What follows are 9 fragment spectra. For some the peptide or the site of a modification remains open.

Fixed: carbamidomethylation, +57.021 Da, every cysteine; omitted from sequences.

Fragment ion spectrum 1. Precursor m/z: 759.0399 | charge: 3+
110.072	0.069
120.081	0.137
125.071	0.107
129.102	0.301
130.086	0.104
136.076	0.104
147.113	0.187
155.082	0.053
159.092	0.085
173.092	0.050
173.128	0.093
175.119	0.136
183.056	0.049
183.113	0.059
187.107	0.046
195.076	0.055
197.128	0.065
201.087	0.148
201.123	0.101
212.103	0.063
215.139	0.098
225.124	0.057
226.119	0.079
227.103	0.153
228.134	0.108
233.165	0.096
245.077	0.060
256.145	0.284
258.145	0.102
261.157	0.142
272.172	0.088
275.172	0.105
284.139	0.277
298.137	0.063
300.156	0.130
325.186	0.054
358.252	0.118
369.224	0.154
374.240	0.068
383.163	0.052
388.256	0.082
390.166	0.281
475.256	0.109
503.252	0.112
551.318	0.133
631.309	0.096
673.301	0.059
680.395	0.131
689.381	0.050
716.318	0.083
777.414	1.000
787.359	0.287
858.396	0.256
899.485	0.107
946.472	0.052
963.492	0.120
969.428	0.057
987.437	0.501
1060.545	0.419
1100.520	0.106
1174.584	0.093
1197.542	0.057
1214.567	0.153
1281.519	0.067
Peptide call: KAEEGSGGAAELNPWPEYIQK picked at isotope +1 - 0.99
Explained peaks: [(129.102, "y1-H2O"), (130.086, "y1-NH3"), (136.076, "imm(Y)"), (147.113, "y1"), (159.092, "imm(W)"), (173.092, "internal AE-CO"), (183.113, "b2-NH3"), (201.087, "internal AE"), (212.103, "internal NP"), (227.103, "internal PE"), (228.134, "internal LN"), (256.145, "internal PW-CO"), (258.145, "y2-NH3"), (275.172, "y2"), (284.139, "internal PW"), (325.186, "internal LNP"), (388.256, "y3"), (390.166, "internal PEY"), (503.252, "internal PEYI"), (551.318, "y4"), (631.309, "internal PEYIQ"), (673.301, "internal PWPEY"), (716.318, "b8"), (777.414, "y6"), (787.359, "b9"), (858.396, "b10"), (946.472, "y7-NH3"), (963.492, "y7"), (969.428, "b11-H2O"), (987.437, "b11"), (1060.545, "y8"), (1100.520, "b12"), (1174.584, "y9"), (1197.542, "b13-NH3"), (1214.567, "b13")]

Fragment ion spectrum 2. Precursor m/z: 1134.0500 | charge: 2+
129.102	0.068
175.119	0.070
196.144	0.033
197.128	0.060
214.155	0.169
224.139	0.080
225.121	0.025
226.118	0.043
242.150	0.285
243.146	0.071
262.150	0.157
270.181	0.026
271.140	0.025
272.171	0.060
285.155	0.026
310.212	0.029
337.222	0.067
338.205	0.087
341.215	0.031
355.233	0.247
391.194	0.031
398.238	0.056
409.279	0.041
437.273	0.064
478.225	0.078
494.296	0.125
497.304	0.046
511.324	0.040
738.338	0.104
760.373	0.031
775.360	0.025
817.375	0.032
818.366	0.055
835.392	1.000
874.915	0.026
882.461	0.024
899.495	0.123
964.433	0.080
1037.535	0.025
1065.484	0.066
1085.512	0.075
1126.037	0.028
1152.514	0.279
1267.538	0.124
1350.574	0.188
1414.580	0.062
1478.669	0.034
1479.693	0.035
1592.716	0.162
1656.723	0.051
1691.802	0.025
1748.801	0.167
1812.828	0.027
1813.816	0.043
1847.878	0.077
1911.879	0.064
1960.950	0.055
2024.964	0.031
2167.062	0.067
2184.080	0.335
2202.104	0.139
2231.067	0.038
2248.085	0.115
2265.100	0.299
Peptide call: QLIVGVNKM[Oxidation]DSTEPPYSESR picked at isotope +1 - 0.90
Explained peaks: [(175.119, "y1"), (214.155, "a2"), (224.139, "b2-H2O"), (225.121, "b2-NH3"), (242.150, "b2"), (243.146, "internal NK"), (262.150, "y2"), (270.181, "internal IVG"), (271.140, "internal GVN"), (337.222, "b3-H2O"), (338.205, "b3-NH3"), (355.233, "b3"), (391.194, "y3"), (437.273, "b4-NH3"), (478.225, "y4"), (494.296, "b5-NH3"), (511.324, "b5"), (738.338, "y6"), (817.375, "y7-H2O"), (818.366, "y7-NH3"), (835.392, "y7"), (964.433, "y8"), (1065.484, "y9"), (1152.514, "y10"), (1267.538, "y11"), (1350.574, "y12-CH4SO"), (1414.580, "y12"), (1478.669, "y13-CH4SO"), (1592.716, "y14-CH4SO"), (1656.723, "y14"), (1748.801, "y16-CH4SO"), (1847.878, "y17-CH4SO"), (1911.879, "y17"), (1960.950, "y18-CH4SO"), (2024.964, "y18")]

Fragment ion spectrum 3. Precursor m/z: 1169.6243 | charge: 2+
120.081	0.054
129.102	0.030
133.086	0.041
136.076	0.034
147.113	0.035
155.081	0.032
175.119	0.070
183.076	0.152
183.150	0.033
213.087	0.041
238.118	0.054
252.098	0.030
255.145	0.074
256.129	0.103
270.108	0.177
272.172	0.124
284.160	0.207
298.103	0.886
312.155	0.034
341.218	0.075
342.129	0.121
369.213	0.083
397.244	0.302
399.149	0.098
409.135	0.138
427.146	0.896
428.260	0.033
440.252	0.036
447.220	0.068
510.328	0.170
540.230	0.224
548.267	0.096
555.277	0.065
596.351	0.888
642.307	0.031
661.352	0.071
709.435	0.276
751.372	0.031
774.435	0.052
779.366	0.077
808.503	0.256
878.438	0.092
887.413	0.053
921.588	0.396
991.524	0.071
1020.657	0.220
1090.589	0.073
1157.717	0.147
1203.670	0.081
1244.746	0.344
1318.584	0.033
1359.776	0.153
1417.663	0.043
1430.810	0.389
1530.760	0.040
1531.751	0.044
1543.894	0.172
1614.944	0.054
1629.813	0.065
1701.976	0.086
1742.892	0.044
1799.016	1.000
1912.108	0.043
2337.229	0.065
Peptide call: [Formyl]-GPDELPSAIADSHVIVIPAGVPR - 0.60
Explained peaks: [(155.081, "a2"), (175.119, "y1"), (183.076, "b2"), (213.087, "internal PD"), (238.118, "internal PSA-H2O"), (255.145, "y2-NH3"), (256.129, "internal PSA"), (270.108, "a3"), (272.172, "y2"), (298.103, "b3"), (342.129, "internal PDE"), (369.213, "internal LPSA"), (399.149, "a4"), (409.135, "b4-H2O"), (427.146, "b4"), (428.260, "y4"), (440.252, "internal PSAIA"), (540.230, "b5"), (555.277, "internal PSAIAD"), (596.351, "y6"), (709.435, "y7"), (808.503, "y8"), (921.588, "y9"), (1020.657, "y10"), (1157.717, "y11"), (1244.746, "y12"), (1318.584, "b13"), (1359.776, "y13"), (1417.663, "b14"), (1430.810, "y14"), (1543.894, "y15"), (1614.944, "y16"), (1629.813, "b16"), (1701.976, "y17"), (1742.892, "b17"), (1799.016, "y18"), (1912.108, "y19")]

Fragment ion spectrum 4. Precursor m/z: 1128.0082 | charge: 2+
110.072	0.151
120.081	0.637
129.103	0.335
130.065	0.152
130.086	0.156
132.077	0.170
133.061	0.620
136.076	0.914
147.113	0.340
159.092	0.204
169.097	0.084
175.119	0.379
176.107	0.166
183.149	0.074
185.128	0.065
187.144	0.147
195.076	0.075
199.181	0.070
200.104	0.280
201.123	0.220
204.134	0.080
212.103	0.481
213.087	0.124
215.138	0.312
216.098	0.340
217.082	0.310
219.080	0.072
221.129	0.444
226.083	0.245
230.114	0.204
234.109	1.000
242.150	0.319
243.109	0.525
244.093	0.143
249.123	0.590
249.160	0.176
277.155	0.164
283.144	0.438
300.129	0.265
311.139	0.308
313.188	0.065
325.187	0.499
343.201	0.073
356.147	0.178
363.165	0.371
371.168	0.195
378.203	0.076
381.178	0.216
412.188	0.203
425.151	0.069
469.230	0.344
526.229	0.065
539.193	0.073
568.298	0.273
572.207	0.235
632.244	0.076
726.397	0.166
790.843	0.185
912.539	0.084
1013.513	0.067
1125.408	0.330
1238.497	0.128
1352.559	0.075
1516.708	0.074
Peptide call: NQGATCYM[Oxidation]NSLLQTLYFTN - 0.90
Mass error: -0.7 ppm
Explained peaks: [(120.081, "imm(F)"), (133.061, "y1"), (136.076, "imm(Y)"), (212.103, "internal GAT-H2O"), (216.098, "y2-H2O"), (217.082, "y2-NH3"), (226.083, "b2-NH3"), (230.114, "internal GAT"), (234.109, "y2"), (243.109, "b2"), (300.129, "b3"), (325.187, "internal LQT-H2O"), (343.201, "internal LQT"), (363.165, "y3-H2O"), (371.168, "b4"), (378.203, "internal TLY"), (381.178, "y3"), (412.188, "internal YFT"), (425.151, "internal TCY"), (526.229, "y4-H2O"), (632.244, "b6"), (1125.408, "b10-H2O"), (1238.497, "b11-H2O"), (1352.559, "b12-NH3")]

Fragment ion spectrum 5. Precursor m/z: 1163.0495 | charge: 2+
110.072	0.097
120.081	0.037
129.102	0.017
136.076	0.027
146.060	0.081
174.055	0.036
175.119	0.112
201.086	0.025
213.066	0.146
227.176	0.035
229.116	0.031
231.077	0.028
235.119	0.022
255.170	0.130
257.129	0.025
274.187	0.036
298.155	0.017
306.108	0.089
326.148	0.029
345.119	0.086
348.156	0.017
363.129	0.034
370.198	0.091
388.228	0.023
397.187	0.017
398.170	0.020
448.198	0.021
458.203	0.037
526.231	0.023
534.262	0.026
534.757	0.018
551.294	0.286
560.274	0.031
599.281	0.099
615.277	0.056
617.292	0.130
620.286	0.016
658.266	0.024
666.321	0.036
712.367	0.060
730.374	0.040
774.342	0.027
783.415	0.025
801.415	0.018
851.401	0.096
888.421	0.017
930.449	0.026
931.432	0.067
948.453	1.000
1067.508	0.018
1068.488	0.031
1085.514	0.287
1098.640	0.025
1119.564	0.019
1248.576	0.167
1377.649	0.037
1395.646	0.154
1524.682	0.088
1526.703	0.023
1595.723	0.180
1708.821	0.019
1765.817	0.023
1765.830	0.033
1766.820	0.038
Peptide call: LIDW[Dioxidation]GLAEFYHPGQDYNVR - 0.90
Mass error: -0.8 ppm
Explained peaks: [(110.072, "imm(H)"), (120.081, "imm(F)"), (136.076, "imm(Y)"), (175.119, "y1"), (201.086, "internal AE"), (227.176, "b2"), (235.119, "internal HP"), (274.187, "y2"), (348.156, "internal AEF"), (388.228, "y3"), (398.170, "internal PGQD"), (448.198, "internal FYH"), (534.262, "y4-NH3"), (551.294, "y4"), (560.274, "b4"), (599.281, "b5-H2O"), (617.292, "b5"), (666.321, "y5"), (712.367, "b6-H2O"), (730.374, "b6"), (801.415, "b7"), (851.401, "y7"), (930.449, "b8"), (931.432, "y8-NH3"), (948.453, "y8"), (1067.508, "y9-H2O"), (1068.488, "y9-NH3"), (1085.514, "y9"), (1248.576, "y10"), (1377.649, "b11"), (1395.646, "y11"), (1524.682, "y12"), (1595.723, "y13"), (1708.821, "y14"), (1765.830, "y15"), (1766.820, "y15 iso1")]

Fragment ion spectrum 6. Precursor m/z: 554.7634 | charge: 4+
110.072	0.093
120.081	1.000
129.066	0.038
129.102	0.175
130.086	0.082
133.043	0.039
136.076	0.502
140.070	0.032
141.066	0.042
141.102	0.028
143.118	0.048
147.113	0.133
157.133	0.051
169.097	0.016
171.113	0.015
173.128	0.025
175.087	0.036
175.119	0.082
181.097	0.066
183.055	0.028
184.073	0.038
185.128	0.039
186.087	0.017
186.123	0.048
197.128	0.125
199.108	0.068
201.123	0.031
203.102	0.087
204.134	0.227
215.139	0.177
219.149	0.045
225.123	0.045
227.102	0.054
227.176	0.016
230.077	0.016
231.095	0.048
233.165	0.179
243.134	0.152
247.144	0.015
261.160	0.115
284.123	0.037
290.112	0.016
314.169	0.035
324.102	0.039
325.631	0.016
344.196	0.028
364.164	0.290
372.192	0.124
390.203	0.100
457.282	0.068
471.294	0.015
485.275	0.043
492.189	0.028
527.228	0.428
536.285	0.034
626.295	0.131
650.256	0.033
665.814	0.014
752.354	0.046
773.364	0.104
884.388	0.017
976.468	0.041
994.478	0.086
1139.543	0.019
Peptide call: ELFIAPEGLYTGQFVYCGK with an aluminium ion in place of three protons (+23.958 Da) (unlocalised) - 0.90
From protein: Large ribosomal subunit protein uL2 (RpL8, Q95V39)
Explained peaks: [(120.081, "imm(F)"), (129.102, "y1-H2O"), (130.086, "y1-NH3"), (133.043, "imm(C(cam))"), (136.076, "imm(Y)"), (141.102, "internal AP-CO"), (143.118, "internal GL-CO"), (147.113, "y1"), (157.133, "internal IA-CO"), (169.097, "internal AP"), (171.113, "internal GL"), (185.128, "internal IA"), (186.087, "internal GQ"), (186.123, "y2-H2O"), (204.134, "y2"), (215.139, "a2"), (219.149, "internal FV-CO"), (225.123, "b2-H2O"), (233.165, "internal LF-CO"), (243.134, "b2"), (247.144, "internal FV"), (261.160, "internal LF"), (324.102, "internal YC"), (364.164, "y3"), (372.192, "b3-H2O"), (390.203, "b3"), (485.275, "b4-H2O"), (527.228, "y4"), (626.295, "y5"), (773.364, "y6"), (884.388, "y7-NH3"), (976.468, "b9-H2O"), (994.478, "b9"), (1139.543, "b10-H2O")]

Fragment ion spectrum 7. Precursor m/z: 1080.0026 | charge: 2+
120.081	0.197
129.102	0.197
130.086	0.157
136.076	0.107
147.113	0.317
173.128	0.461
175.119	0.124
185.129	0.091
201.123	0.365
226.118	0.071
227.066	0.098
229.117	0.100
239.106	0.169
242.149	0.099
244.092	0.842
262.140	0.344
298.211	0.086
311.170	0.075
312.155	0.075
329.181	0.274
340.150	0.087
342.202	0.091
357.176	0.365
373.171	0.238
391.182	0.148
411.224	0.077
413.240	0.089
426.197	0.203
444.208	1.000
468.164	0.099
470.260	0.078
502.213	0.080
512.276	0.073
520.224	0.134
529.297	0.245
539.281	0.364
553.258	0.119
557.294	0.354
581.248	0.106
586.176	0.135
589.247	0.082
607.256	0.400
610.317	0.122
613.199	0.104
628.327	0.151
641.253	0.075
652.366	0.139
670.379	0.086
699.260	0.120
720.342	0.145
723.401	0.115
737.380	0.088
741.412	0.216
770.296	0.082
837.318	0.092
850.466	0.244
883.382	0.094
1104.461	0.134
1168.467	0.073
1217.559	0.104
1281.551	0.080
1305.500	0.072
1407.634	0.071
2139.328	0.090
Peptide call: SLQDIIAILGM[Oxidation]DELSEEDK with an aluminium ion in place of three protons (+23.958 Da); the site is not settled - 0.90
Explained peaks: [(129.102, "y1-H2O"), (130.086, "y1-NH3"), (147.113, "y1"), (173.128, "a2"), (185.129, "internal IA"), (201.123, "b2"), (229.117, "internal DI"), (242.149, "internal LQ"), (244.092, "internal QD"), (262.140, "y2"), (298.211, "internal IIA"), (311.170, "b3-H2O"), (312.155, "b3-NH3"), (329.181, "b3"), (342.202, "internal DII"), (357.176, "internal LQD"), (373.171, "y3-H2O"), (391.182, "y3"), (413.240, "internal DIIA"), (426.197, "b4-H2O"), (444.208, "b4"), (470.260, "internal LQDI"), (502.213, "y4-H2O"), (520.224, "y4"), (529.297, "a5"), (539.281, "b5-H2O"), (557.294, "b5"), (589.247, "y5-H2O"), (607.256, "y5"), (652.366, "b6-H2O"), (670.379, "b6"), (720.342, "y6"), (723.401, "b7-H2O"), (741.412, "b7"), (1305.500, "y11")]

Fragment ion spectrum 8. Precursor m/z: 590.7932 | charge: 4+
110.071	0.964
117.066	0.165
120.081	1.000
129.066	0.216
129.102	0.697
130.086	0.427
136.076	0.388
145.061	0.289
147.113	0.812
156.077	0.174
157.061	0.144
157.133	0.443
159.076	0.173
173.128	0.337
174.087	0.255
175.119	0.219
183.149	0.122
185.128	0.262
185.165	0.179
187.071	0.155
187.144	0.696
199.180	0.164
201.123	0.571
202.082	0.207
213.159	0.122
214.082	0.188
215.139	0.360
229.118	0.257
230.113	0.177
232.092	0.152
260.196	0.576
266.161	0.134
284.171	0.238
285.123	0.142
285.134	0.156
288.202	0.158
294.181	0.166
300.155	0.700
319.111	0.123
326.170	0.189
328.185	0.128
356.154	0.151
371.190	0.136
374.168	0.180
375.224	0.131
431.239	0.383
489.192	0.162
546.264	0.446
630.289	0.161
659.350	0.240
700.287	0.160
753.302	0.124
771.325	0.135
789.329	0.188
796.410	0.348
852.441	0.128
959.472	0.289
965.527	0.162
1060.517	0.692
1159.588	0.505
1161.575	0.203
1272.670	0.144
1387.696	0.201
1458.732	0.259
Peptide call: SGSAADTQAIADIVTYHLN[Deamidated]FHK - 0.99
Mass error: -0.3 ppm
Explained peaks: [(110.071, "imm(H)"), (117.066, "a2"), (120.081, "imm(F)"), (129.102, "y1-H2O"), (130.086, "y1-NH3"), (136.076, "imm(Y)"), (145.061, "b2"), (147.113, "y1"), (157.133, "internal AI-CO"), (159.076, "internal SA"), (173.128, "internal VT-CO"), (185.128, "internal AI"), (185.165, "internal IV-CO"), (187.071, "internal AD"), (201.123, "internal VT"), (213.159, "internal IV"), (214.082, "b3-H2O"), (229.118, "internal DI"), (230.113, "internal TQ"), (232.092, "b3"), (266.161, "y2-H2O"), (284.171, "y2"), (285.134, "internal FH"), (300.155, "internal IAD"), (328.185, "internal DIV"), (356.154, "b5-H2O"), (371.190, "internal AIAD"), (374.168, "b5"), (431.239, "y3"), (489.192, "b6"), (546.264, "y4"), (659.350, "y5"), (700.287, "b8-H2O"), (771.325, "b9-H2O"), (789.329, "b9"), (796.410, "y6"), (959.472, "y7"), (1060.517, "y8"), (1159.588, "y9"), (1272.670, "y10"), (1387.696, "y11"), (1458.732, "y12")]

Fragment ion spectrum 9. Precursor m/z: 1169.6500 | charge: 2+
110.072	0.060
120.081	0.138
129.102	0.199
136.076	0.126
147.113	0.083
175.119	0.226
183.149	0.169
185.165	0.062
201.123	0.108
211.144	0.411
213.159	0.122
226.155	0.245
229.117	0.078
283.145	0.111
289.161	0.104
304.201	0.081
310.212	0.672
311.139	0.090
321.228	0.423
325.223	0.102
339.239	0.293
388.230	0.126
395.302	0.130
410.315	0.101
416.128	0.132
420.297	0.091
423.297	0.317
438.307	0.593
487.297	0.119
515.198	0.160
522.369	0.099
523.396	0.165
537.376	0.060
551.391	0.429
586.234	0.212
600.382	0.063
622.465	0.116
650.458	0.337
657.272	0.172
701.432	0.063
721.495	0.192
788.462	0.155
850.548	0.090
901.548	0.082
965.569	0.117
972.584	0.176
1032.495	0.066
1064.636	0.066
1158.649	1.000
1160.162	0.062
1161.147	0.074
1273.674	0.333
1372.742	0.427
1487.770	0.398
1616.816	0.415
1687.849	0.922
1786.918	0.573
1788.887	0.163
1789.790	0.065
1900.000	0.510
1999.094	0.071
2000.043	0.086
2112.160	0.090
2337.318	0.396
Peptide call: KPLVIVAEDVDGEALSTLVVNR picked at isotope +1 - 0.90
Explained peaks: [(175.119, "y1"), (183.149, "internal PL-CO"), (185.165, "internal LV-CO"), (201.123, "internal LS"), (211.144, "internal PL"), (213.159, "internal LV"), (226.155, "b2"), (289.161, "y2"), (310.212, "internal PLV"), (321.228, "b3-H2O"), (339.239, "b3"), (388.230, "y3"), (410.315, "a4"), (420.297, "b4-H2O"), (423.297, "internal PLVI"), (438.307, "b4"), (487.297, "y4"), (523.396, "a5"), (551.391, "b5"), (600.382, "y5"), (622.465, "a6"), (650.458, "b6"), (701.432, "y6"), (721.495, "b7"), (788.462, "y7"), (850.548, "b8"), (901.548, "y8"), (965.569, "b9"), (972.584, "y9"), (1064.636, "b10"), (1158.649, "y11"), (1273.674, "y12"), (1372.742, "y13"), (1487.770, "y14"), (1616.816, "y15"), (1687.849, "y16"), (1786.918, "y17"), (1900.000, "y18"), (2112.160, "y20")]

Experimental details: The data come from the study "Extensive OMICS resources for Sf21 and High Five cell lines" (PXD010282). Species listed for the study: Spodoptera frugiperda and Trichoplusia ni. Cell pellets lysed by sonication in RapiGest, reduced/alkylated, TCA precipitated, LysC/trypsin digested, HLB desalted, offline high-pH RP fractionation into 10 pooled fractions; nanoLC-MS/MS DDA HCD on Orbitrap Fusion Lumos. Proteolytic enzyme: trypsin. Where isotope peaks gave a fragment's charge, it was converted to its singly charged m/z.